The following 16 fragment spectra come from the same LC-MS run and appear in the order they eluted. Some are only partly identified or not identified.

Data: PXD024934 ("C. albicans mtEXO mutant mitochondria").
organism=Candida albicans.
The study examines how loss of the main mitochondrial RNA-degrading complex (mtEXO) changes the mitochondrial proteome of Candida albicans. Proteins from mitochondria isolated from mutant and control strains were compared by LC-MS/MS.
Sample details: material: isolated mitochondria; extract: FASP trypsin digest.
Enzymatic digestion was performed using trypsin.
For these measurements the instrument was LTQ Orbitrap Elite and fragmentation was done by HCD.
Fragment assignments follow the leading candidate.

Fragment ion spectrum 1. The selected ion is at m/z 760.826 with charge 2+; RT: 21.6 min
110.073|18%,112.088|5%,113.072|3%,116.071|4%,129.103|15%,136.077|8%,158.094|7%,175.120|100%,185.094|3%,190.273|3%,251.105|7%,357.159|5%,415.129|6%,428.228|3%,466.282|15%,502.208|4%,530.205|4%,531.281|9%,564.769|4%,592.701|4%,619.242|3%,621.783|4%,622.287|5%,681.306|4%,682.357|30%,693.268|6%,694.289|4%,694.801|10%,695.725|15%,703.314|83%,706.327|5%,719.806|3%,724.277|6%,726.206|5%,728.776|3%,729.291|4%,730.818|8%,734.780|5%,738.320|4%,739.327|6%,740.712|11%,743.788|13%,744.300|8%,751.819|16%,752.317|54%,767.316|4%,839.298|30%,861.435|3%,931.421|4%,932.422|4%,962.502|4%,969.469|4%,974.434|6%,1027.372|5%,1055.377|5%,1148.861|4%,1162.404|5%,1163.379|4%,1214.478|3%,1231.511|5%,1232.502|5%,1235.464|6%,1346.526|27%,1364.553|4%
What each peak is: no assignments
Top hit: none found
Precursor neutral mass: 1519.637 Da

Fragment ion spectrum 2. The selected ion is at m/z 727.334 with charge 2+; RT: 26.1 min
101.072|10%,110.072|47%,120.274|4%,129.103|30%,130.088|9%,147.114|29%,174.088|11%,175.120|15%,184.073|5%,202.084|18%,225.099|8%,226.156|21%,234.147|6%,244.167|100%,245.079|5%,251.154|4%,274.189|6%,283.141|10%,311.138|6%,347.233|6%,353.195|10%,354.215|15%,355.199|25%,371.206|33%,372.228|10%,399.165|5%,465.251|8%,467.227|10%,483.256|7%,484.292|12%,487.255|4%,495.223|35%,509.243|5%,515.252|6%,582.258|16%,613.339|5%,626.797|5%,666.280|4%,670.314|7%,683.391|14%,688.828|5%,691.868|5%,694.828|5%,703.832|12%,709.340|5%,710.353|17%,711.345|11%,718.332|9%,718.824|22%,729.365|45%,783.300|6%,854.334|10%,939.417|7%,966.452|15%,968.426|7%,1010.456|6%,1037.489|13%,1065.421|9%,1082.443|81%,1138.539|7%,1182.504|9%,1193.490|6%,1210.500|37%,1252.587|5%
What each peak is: 147.114 -> y1+ +K, 244.167 -> y2+ +P, 372.228 -> y3+ +Q, 487.255 -> y4+ +D, 966.452 -> y9+, 1037.489 -> y10+ +A, 1138.539 -> y11+ +T, 1252.587 -> y12+ +N, 626.797 -> y12++, 670.314 -> y13++ +S, 202.084 -> b2+ +NS, 783.300 -> b8+, 854.334 -> b9+ +A, 1082.443 -> b11+ +ID, 1210.500 -> b12+ +Q, 129.103 -> y1-H2O+, 130.088 -> y1-NH3+, 226.156 -> y2-H2O+, 354.215 -> y3-H2O+, 355.199 -> y3-NH3+, 184.073 -> b2-H2O+, 399.165 -> b4-H2O+, 1065.421 -> b11-NH3+, 174.088 -> a2+, 1182.504 -> a12+, 718.332 -> parent-H2O++, 718.824 -> parent-NH3++, 101.072 -> imm. Q
Top hit: NSNTAGSEAIDQPK plus a sodium ion in place of a proton (+21.982 Da), site not determined
Estimated probability: 0.90
Precursor neutral mass: 1452.653 Da

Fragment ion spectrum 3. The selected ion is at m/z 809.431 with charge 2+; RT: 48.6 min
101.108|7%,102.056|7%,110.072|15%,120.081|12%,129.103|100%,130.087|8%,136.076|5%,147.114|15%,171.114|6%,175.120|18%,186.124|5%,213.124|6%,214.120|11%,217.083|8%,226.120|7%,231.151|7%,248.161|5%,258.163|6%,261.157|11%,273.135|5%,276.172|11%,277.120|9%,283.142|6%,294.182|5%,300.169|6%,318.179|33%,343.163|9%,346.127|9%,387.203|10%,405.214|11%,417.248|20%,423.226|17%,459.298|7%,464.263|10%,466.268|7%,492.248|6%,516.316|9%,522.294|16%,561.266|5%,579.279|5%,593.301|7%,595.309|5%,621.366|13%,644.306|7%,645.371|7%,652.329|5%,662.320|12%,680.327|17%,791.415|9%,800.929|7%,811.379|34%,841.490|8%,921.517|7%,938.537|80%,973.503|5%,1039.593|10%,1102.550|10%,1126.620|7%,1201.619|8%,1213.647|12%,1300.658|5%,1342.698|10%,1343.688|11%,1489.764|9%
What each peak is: 147.114 -> y1+ +K, 261.157 -> y2+ +N, 318.179 -> y3+ +G, 417.248 -> y4+ +V, 516.316 -> y5+ +V, 841.490 -> y8+ +PVE, 938.537 -> y9+ +P, 1039.593 -> y10+ +T, 1126.620 -> y11+ +S, 1213.647 -> y12+ +S, 1342.698 -> y13+ +E, 1489.764 -> y14+ +F, 276.172 -> b2+ +KF, 405.214 -> b3+ +E, 492.248 -> b4+ +S, 579.279 -> b5+ +S, 680.327 -> b6+ +T, 973.503 -> b9+ +PPV, 1102.550 -> b10+ +E, 1201.619 -> b11+ +V, 129.103 -> y1-H2O+, 130.087 -> y1-NH3+, 300.169 -> y3-H2O+, 921.517 -> y9-NH3+, 258.163 -> b2-H2O+, 387.203 -> b3-H2O+, 561.266 -> b5-H2O+, 662.320 -> b6-H2O+, 101.108 -> a1+, 800.929 -> parent-NH3++, 217.083 -> internal ES, 277.120 -> internal FE, 294.182 -> internal PPV, 423.226 -> internal PPVE, 522.294 -> internal PPVEV, 621.366 -> internal PPVEVV, 102.056 -> imm. E, 120.081 -> imm. F
Top hit: KFESSTPPVEVVGNK
Estimated probability: 0.99
Bonds covered: 13 of 14 | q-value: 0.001 | Precursor neutral mass: 1616.847 Da | Specificity: one end was not made by the enzyme | Stretches of unproven order: P8-V9

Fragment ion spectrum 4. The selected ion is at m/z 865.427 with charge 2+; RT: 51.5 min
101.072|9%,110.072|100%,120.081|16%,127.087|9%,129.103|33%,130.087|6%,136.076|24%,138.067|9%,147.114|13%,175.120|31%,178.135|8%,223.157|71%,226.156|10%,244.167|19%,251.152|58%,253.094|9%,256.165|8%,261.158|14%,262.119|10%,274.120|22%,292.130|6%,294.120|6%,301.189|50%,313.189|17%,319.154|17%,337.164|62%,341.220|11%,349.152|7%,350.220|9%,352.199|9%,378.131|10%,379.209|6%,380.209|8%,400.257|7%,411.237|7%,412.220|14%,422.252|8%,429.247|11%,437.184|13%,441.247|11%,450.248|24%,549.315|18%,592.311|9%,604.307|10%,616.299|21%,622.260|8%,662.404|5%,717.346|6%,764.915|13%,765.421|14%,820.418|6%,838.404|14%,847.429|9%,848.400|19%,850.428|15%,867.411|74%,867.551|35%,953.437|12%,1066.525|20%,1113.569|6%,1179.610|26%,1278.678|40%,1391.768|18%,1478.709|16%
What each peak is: 147.114 -> y1+ +K, 261.158 -> y2+ +N, 616.299 -> y5+ +PEE, 717.346 -> y6+ +T, 1478.709 -> y12+, 251.152 -> b2+ +HI, 1113.569 -> b9+, 129.103 -> y1-H2O+, 130.087 -> y1-NH3+, 380.209 -> b3-H2O+, 223.157 -> a2+, 110.072 -> imm. H, 120.081 -> imm. F
Top hit: HIFDEEKLTPEENK at M+1
Estimated probability: 0.70
Precursor neutral mass: 1728.839 Da (M+1 peak)

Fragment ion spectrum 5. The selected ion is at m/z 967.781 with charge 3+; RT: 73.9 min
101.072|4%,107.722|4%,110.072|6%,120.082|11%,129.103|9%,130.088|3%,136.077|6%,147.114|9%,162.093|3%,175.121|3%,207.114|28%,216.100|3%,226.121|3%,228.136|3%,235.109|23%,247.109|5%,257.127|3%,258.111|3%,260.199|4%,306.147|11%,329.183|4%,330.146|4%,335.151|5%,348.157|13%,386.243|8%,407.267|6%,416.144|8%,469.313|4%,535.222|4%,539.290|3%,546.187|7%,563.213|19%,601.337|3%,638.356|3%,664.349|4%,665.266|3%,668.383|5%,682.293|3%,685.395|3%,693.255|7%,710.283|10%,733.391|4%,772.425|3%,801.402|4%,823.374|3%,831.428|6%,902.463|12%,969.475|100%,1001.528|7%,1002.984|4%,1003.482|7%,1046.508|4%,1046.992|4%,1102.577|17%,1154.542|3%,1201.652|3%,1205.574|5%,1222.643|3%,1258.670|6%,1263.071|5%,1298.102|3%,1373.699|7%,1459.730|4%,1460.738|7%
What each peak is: 147.114 -> y1+ +K, 664.349 -> y5+, 801.402 -> y6+ +H, 1002.984 -> y16++, 1046.508 -> y17++ +S, 1154.542 -> y19++ +SE, 1298.102 -> y22++ +ADT, 235.109 -> b2+ +SF, 306.147 -> b3+ +A, 129.103 -> y1-H2O+, 130.088 -> y1-NH3+, 207.114 -> a2+, 258.111 -> internal AAD, 101.072 -> imm. Q, 110.072 -> imm. H, 120.082 -> imm. F, 1003.482 -> y16++ isotope
Top hit: SFAADTSESPQQHLEDENLHFNQQK at M+1
Estimated probability: 0.85
Bonds covered: 8 of 24 | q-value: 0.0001 | Precursor neutral mass: 2900.321 Da (M+1 peak) | Stretches of unproven order: S1-F2, A4-T6, S7-E8, P10-L19, F21-Q24

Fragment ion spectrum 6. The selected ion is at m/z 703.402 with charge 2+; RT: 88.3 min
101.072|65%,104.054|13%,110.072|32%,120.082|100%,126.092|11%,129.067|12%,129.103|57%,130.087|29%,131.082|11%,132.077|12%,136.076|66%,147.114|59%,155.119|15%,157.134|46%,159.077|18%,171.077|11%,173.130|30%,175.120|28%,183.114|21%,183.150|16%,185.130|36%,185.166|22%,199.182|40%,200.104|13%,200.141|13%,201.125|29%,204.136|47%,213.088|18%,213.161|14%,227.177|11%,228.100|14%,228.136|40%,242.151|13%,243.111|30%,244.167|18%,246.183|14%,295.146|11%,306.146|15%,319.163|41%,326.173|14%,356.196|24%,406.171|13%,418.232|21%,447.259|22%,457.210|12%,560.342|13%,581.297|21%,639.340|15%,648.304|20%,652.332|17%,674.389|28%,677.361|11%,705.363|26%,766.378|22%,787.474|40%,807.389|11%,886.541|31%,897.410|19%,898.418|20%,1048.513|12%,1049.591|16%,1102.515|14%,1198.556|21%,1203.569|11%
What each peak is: 147.114 -> y1+ +K, 246.183 -> y2+ +V, 447.259 -> y4+ +SN, 560.342 -> y5+ +L, 674.389 -> y6+ +N, 787.474 -> y7+ +L, 886.541 -> y8+ +V, 228.136 -> b2+ +IN, 356.196 -> b3+ +Q, 129.103 -> y1-H2O+, 130.087 -> y1-NH3+, 200.141 -> a2+, 101.072 -> imm. Q, 136.076 -> imm. Y
Top hit: INQYVLNLSNVK at M+1
Estimated probability: 0.99
Bonds covered: 9 of 11 | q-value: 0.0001 | Precursor neutral mass: 1404.789 Da (M+1 peak) | Stretches of unproven order: I1-N2, S9-N10

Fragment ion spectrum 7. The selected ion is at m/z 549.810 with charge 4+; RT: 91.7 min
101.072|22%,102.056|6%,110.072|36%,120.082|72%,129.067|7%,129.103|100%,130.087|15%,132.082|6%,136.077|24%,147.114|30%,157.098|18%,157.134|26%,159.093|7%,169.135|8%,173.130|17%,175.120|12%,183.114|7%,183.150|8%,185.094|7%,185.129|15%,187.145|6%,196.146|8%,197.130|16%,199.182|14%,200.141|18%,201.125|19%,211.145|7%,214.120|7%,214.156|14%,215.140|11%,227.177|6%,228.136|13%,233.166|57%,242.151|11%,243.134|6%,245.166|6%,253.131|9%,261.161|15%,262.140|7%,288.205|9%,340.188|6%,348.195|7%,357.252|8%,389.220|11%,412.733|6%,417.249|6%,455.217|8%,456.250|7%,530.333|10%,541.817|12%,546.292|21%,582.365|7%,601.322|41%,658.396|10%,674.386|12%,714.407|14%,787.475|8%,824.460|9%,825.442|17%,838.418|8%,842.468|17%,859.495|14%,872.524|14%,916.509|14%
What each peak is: 147.114 -> y1+ +K, 546.292 -> y5+, 674.386 -> y6+ +K, 787.475 -> y7+ +L, 157.098 -> b2+ +GV, 214.120 -> b3+ +G, 130.087 -> y1-NH3+, 129.103 -> a2+, 228.136 -> internal VGA, 242.151 -> internal GAI, 110.072 -> imm. H
Top hit: GVGAIGSHIDSLTTVLKPNSTK at M+1
Estimated probability: 0.90
Bonds covered: 6 of 21 | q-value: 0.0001 | Precursor neutral mass: 2195.211 Da (M+1 peak) | Stretches of unproven order: G1-V2, A4-V15, P18-T21

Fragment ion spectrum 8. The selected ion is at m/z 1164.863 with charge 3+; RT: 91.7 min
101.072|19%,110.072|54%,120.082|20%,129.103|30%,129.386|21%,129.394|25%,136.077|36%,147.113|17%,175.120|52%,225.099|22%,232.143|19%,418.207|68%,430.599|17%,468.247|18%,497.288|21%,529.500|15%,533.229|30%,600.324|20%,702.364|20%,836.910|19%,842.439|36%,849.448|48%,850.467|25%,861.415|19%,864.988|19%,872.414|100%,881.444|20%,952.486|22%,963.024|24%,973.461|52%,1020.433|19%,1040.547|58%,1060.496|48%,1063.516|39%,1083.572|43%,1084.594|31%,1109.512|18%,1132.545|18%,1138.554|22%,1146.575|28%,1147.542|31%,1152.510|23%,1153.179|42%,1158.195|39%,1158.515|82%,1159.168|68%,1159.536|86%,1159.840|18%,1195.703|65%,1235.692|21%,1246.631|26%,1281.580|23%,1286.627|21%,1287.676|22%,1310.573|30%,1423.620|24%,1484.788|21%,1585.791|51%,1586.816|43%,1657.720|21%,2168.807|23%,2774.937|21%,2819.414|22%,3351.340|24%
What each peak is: 175.120 -> y1+ +R, 418.207 -> y3+ +QD, 533.229 -> y4+ +D, 872.414 -> y7+ +PEI, 973.461 -> y8+ +T, 1060.496 -> y9+ +S, 1657.720 -> y14+, 842.439 -> b7+, 1083.572 -> b9+ +QL, 1246.631 -> b10+ +Y, 1310.573 -> b22++, 1423.620 -> b24++ +PE, 952.486 -> b8-H2O+, 1158.515 -> parent-H2O+++, 101.072 -> imm. Q, 110.072 -> imm. H, 136.077 -> imm. Y
Top hit: RESLNLEQLYSDEQEN(+0.98)EESHSTPEIDQDR at M+1
Estimated probability: 0.60
Competing matches: RESLNLEQLYSDEQENEESHSTPEIDQDR at M+2 0.25; RESLNLEQLYSDEQ(+0.98)ENEESHSTPEIDQDR at M+1 0.05
Deamidation and a 13C precursor both add about 1 Da.
Precursor neutral mass: 3491.567 Da (M+1 peak)

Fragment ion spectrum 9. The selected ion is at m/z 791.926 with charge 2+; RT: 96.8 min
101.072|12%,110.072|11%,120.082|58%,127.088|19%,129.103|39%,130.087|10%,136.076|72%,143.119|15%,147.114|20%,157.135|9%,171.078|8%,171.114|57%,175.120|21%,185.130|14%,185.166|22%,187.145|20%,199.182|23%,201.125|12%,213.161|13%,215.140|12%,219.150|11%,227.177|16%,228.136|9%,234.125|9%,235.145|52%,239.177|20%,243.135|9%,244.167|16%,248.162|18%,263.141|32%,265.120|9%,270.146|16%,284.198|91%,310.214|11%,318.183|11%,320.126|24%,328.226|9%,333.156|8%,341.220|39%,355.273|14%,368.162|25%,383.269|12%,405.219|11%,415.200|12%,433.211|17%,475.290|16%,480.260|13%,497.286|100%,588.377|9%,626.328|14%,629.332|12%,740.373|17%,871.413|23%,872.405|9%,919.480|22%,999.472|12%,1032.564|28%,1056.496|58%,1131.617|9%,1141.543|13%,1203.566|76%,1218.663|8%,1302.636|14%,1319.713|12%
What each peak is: 147.114 -> y1+ +K, 244.167 -> y2+ +P, 341.220 -> y3+ +P, 320.126 -> b3+ +FGD, 433.211 -> b4+ +I, 129.103 -> y1-H2O+, 130.087 -> y1-NH3+, 1131.617 -> y9-H2O+, 415.200 -> b4-H2O+, 101.072 -> imm. Q, 120.082 -> imm. F, 136.076 -> imm. Y
Top hit: FGDIEFQYIKPPK at M+1
Estimated probability: 0.70
Precursor neutral mass: 1581.837 Da (M+1 peak)

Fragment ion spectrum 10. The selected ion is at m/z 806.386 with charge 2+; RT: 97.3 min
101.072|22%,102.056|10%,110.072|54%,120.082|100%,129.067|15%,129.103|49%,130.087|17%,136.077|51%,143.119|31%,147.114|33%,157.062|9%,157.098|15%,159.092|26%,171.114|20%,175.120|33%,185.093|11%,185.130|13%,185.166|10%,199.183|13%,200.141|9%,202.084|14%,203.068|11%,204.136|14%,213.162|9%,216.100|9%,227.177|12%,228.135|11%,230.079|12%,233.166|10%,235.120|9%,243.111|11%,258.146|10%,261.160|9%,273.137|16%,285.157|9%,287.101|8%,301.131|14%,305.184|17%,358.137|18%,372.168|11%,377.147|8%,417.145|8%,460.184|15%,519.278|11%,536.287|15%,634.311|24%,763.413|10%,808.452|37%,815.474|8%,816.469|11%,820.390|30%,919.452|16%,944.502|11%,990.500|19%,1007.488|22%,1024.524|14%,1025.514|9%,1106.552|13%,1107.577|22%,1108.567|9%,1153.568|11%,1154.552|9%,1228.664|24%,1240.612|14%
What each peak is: 147.114 -> y1+ +K, 536.287 -> y5+, 763.413 -> y7+ +NI, 1007.488 -> y9+ +DE, 1106.552 -> y10+ +V, 129.067 -> b2+ +AG, 243.111 -> b3+ +N, 358.137 -> b4+ +D, 129.103 -> y1-H2O+, 130.087 -> y1-NH3+, 200.141 -> y2-H2O+, 101.072 -> a2+, 285.157 -> internal NIG, 287.101 -> internal GND, 377.147 -> internal NDF, 102.056 -> imm. E, 120.082 -> imm. F
Top hit: AGNDFVDENIGNFAK at M+1
Estimated probability: 0.99
Bonds covered: 8 of 14 | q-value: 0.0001 | Precursor neutral mass: 1610.757 Da (M+1 peak) | Stretches of unproven order: A1-G2, D7-E8, N9-I10, G11-A14

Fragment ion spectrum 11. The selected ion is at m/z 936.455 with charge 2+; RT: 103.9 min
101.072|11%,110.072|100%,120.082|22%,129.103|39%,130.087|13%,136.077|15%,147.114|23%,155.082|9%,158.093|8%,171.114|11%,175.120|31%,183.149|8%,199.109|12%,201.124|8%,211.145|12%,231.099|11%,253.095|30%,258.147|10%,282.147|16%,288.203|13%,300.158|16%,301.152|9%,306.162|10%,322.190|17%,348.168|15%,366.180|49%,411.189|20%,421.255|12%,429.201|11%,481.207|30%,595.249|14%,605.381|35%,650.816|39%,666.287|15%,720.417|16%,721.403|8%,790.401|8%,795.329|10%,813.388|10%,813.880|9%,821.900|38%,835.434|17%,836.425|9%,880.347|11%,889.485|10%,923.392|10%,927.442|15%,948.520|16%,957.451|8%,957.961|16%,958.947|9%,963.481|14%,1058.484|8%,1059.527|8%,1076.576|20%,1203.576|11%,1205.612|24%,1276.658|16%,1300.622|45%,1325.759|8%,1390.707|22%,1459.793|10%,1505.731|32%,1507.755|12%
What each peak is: 175.120 -> y1+ +R, 322.190 -> y2+ +F, 421.255 -> y3+ +V, 605.381 -> y5+ +AI, 835.434 -> y7+ +DD, 948.520 -> y8+ +I, 1076.576 -> y9+ +Q, 1205.612 -> y10+ +E, 1276.658 -> y11+ +A, 1390.707 -> y12+ +N, 1505.731 -> y13+ +D, 821.900 -> y14++ +H, 366.180 -> b3+ +DLH, 481.207 -> b4+ +D, 595.249 -> b5+ +N, 666.287 -> b6+ +A, 795.329 -> b7+ +E, 923.392 -> b8+ +Q, 158.093 -> y1-NH3+, 813.388 -> y14-NH3++, 348.168 -> b3-H2O+, 201.124 -> a2+, 927.442 -> parent-NH3++, 253.095 -> internal HD, 300.158 -> internal DAI, 101.072 -> imm. Q, 110.072 -> imm. H, 120.082 -> imm. F
Top hit: DLHDNAEQIDDAIVFR at M+1
Estimated probability: 0.99
Bonds covered: 12 of 15 | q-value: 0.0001 | Precursor neutral mass: 1870.895 Da (M+1 peak) | Stretches of unproven order: D1-L2, A12-I13

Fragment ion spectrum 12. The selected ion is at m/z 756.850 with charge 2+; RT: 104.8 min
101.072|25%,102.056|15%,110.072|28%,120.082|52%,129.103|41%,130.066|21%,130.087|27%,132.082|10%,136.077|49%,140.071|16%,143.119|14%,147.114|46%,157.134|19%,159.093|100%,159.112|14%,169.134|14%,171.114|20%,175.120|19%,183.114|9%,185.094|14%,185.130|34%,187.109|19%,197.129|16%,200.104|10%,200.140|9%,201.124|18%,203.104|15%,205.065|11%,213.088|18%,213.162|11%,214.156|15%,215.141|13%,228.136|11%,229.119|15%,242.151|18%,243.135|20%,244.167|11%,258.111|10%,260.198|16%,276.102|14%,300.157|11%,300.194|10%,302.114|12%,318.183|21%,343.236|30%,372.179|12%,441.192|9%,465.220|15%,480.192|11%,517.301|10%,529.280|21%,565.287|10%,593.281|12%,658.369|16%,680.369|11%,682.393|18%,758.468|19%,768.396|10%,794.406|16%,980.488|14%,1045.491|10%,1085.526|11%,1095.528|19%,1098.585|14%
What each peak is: 147.114 -> y1+ +K, 260.198 -> y2+ +L, 517.301 -> y4+ +EQ, 680.369 -> y5+ +Y, 794.406 -> y6+ +N, 980.488 -> y7+ +W, 1095.528 -> y8+ +D, 129.103 -> y1-H2O+, 130.087 -> y1-NH3+, 213.088 -> b2-H2O+, 102.056 -> a1+, 203.104 -> a2+, 101.072 -> imm. Q, 136.077 -> imm. Y, 159.093 -> imm. W
Top hit: ETWDWNYEQLK at M+1
Estimated probability: 0.99
Bonds covered: 7 of 10 | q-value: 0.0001 | Precursor neutral mass: 1511.685 Da (M+1 peak) | Stretches of unproven order: E1-W3, E8-Q9

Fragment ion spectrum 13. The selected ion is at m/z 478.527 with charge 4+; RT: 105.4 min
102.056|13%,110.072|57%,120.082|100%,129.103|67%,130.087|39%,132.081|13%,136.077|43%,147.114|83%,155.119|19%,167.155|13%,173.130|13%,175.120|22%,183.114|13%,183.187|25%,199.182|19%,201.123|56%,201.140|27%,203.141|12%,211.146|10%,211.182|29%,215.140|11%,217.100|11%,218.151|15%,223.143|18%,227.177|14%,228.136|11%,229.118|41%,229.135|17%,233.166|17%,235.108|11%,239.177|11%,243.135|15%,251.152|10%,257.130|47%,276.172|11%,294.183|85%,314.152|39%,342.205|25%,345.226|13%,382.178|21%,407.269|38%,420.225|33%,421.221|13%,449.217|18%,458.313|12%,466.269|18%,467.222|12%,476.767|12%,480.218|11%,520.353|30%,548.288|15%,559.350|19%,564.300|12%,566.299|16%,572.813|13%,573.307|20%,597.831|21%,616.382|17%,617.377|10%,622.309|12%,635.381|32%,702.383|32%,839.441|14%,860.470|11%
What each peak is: 147.114 -> y1+ +K, 294.183 -> y2+ +F, 407.269 -> y3+ +L, 520.353 -> y4+ +L, 635.381 -> y5+ +D, 566.299 -> b5+, 129.103 -> y1-H2O+, 130.087 -> y1-NH3+, 276.172 -> y2-H2O+, 449.217 -> b4-H2O+, 548.288 -> b5-H2O+, 860.470 -> b8-H2O+, 572.813 -> b11-H2O++, 573.307 -> b11-NH3++, 102.056 -> a1+, 342.205 -> internal IDL, 110.072 -> imm. H, 120.082 -> imm. F
Top hit: ESLHVKPSVANIDLLFK at M+1
Estimated probability: 0.90
Bonds covered: 6 of 16 | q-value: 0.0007 | Precursor neutral mass: 1910.079 Da (M+1 peak) | Stretches of unproven order: E1-V5, K6-I12

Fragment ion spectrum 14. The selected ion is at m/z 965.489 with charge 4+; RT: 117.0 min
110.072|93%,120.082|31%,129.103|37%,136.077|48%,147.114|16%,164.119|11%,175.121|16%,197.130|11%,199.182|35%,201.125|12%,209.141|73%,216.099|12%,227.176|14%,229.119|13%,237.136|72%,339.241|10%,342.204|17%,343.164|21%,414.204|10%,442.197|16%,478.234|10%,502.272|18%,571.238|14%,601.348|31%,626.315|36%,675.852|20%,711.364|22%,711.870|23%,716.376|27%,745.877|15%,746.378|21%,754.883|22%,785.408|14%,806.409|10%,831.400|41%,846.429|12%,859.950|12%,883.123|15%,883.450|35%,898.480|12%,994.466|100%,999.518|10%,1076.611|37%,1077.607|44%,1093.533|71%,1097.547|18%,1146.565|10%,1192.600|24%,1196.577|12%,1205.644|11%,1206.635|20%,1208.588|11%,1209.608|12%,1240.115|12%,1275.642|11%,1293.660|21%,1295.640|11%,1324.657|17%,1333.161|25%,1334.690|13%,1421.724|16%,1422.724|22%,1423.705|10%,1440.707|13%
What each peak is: 175.121 -> y1+ +R, 502.272 -> y4+ +AQQ, 601.348 -> y5+ +V, 716.376 -> y6+ +D, 831.400 -> y7+ +D, 994.466 -> y8+ +Y, 1093.533 -> y9+ +V, 1192.600 -> y10+ +V, 1293.660 -> y11+ +T, 1440.707 -> y12+ +F, 237.136 -> b2+ +HV, 785.408 -> b8+, 898.480 -> b9+ +L, 999.518 -> b10+ +T, 626.315 -> b12++ +HD, 675.852 -> b13++ +V, 1421.724 -> b14+ +A, 711.364 -> b14++, 754.883 -> b15++ +S, 859.950 -> b17++ +PL, 1209.608 -> b23++, 414.204 -> y3-NH3+, 1275.642 -> y11-H2O+, 1422.724 -> y12-H2O+, 1423.705 -> y12-NH3+, 711.870 -> y12-H2O++, 1295.640 -> y23-NH3++, 745.877 -> b15-H2O++, 1324.657 -> b25-H2O++, 209.141 -> a2+, 199.182 -> internal LL-CO, 201.125 -> internal TV, 216.099 -> internal GTG, 227.176 -> internal LL, 339.241 -> internal PLK, 110.072 -> imm. H, 120.082 -> imm. F, 136.077 -> imm. Y, 746.378 -> b15-H2O++ isotope
Top hit: HVGTGGYLLTHDVASPLKPTN(+0.98)EEFTVVYDDVAQQR at M+1
Estimated probability: 0.50
Competing matches: HVGTGGYLLTHDVASPLKPTNEEFTVVYDDVAQQR at M+2 0.40
Deamidation and a 13C precursor both add about 1 Da.
Precursor neutral mass: 3857.927 Da (M+1 peak)

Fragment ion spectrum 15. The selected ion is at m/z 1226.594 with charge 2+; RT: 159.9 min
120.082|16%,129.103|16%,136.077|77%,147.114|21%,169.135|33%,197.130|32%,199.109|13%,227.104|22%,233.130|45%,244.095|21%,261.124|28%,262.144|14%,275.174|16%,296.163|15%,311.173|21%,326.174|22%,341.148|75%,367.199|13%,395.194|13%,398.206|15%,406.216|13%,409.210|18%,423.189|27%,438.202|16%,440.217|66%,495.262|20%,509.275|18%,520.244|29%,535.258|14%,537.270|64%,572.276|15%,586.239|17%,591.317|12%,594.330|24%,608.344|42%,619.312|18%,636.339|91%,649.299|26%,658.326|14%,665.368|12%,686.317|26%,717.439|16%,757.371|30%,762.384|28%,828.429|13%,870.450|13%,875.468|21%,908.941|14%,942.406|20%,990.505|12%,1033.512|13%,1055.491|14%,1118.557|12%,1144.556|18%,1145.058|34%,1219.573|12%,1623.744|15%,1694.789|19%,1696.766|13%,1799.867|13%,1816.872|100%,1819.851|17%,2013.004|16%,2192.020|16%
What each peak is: 147.114 -> y1+ +K, 275.174 -> y2+ +Q, 406.216 -> y3+ +M, 535.258 -> y4+ +E, 649.299 -> y5+ +N, 762.384 -> y6+ +L, 875.468 -> y7+ +I, 990.505 -> y8+ +D, 1118.557 -> y9+ +Q, 1816.872 -> y15+, 908.941 -> y15++, 2013.004 -> y17+ +PV, 197.130 -> b2+ +VP, 326.174 -> b3+ +E, 440.217 -> b4+ +N, 537.270 -> b5+ +P, 636.339 -> b6+ +V, 129.103 -> y1-H2O+, 1799.867 -> y15-NH3+, 423.189 -> b4-NH3+, 520.244 -> b5-NH3+, 619.312 -> b6-NH3+, 169.135 -> a2+, 509.275 -> a5+, 608.344 -> a6+, 199.109 -> internal PT, 227.104 -> internal PE, 244.095 -> internal EN, 311.173 -> internal NPV, 341.148 -> internal PEN, 438.202 -> internal PENP, 586.239 -> internal PTEEE
Top hit: VPENPVPTEEEIQDILNEMQK
Estimated probability: 0.90
Bonds covered: 14 of 20 | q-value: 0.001 | Precursor neutral mass: 2451.173 Da | Stretches of unproven order: V1-P2, P7-I12

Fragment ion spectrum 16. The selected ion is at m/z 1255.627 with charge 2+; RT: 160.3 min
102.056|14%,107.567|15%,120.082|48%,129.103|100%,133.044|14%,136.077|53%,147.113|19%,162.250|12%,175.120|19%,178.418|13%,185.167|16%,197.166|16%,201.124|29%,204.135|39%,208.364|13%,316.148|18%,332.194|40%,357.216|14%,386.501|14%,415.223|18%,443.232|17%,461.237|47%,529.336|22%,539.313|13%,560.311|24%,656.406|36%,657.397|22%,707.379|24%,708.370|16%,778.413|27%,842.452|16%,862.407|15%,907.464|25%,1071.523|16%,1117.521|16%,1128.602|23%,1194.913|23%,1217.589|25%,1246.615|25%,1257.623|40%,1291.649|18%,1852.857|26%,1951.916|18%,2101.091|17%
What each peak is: 147.113 -> y1+ +K, 204.135 -> y2+ +G, 332.194 -> y3+ +Q, 461.237 -> y4+ +E, 560.311 -> y5+ +V, 707.379 -> y6+ +F, 778.413 -> y7+ +A, 907.464 -> y8+ +E, 1217.589 -> y10+ +FY, 1852.857 -> y16+, 1951.916 -> y17+ +V, 357.216 -> b3+ +KID, 656.406 -> b6+ +SLV, 842.452 -> b8+ +GE, 1128.602 -> b11+ +SAQ, 1291.649 -> b12+ +Y, 129.103 -> y1-H2O+, 443.232 -> y4-H2O+, 539.313 -> b5-H2O+, 201.124 -> internal SL, 415.223 -> internal DSLV, 102.056 -> imm. E, 120.082 -> imm. F, 136.077 -> imm. Y
Top hit: KIDSLVGESAQYFYEAFVEQGK at M+2
Estimated probability: 0.99
Bonds covered: 14 of 21 | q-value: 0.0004 | Precursor neutral mass: 2509.239 Da (M+2 peak) | Stretches of unproven order: K1-D3, S4-L5, G7-E8, S9-Q11, F13-Y14